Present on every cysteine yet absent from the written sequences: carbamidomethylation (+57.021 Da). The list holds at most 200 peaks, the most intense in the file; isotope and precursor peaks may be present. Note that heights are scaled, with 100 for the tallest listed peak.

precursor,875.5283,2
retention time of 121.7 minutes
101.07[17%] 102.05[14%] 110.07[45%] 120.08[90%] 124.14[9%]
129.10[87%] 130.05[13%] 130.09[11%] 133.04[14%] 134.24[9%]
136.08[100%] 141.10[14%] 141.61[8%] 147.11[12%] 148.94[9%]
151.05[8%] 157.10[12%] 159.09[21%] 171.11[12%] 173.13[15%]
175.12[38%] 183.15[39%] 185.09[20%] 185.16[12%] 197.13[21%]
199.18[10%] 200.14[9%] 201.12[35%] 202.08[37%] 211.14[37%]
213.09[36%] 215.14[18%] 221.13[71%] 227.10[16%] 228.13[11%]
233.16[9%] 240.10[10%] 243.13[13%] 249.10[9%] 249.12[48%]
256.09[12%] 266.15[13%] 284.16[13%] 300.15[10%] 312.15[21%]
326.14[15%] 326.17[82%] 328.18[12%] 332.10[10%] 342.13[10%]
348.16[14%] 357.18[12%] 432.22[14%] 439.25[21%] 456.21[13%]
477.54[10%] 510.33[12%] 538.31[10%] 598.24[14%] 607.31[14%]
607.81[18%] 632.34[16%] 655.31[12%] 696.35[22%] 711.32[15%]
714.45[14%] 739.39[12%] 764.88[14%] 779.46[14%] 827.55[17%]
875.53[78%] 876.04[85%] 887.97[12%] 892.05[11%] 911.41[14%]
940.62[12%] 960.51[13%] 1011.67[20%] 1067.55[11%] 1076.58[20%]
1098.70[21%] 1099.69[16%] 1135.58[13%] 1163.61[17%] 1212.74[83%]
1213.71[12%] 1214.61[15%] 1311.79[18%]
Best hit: LPDLVNSAILLALNKR (confidence 99%)
Calculated mass: 1749.0513 Da; Precursor error: -5.3 ppm; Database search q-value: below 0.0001; Source protein: Nuclear pore complex protein Nup133 (Nup133, Q8R0G9); Taxon: Mus musculus; Residues the ladder does not order: L1-P2, L11-K15
Marked peaks:
y1: 175.12
y6: 714.45
y7: 827.55
y8: 940.62
y9: 1011.67
y10: 1098.70
y11: 1212.74
y12: 1311.79
b2: 211.14
b3: 326.17
b4: 439.25
b5: 538.31
b7: 739.39
b15-H2O(2+): 779.46
a2: 183.15
a5: 510.33
p(2+): 875.53
p(2+)+i: 876.04
y10+i: 1099.69

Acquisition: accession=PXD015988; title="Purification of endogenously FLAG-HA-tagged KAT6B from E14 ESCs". Sample species: Mus musculus. Recorded for this sample: strain: E14 embryonic stem cells; material: nuclear extract; genotype: endogenous N-terminal FLAG-HA-tagged Kat6b; treatment: FLAG affinity purification, bait KAT6B; extract: anti-FLAG pull-down eluate, in-gel trypsin digest. The proteins underwent trypsin digestion. Mass spectrometer: Orbitrap Fusion Lumos. Fragmentation method: HCD.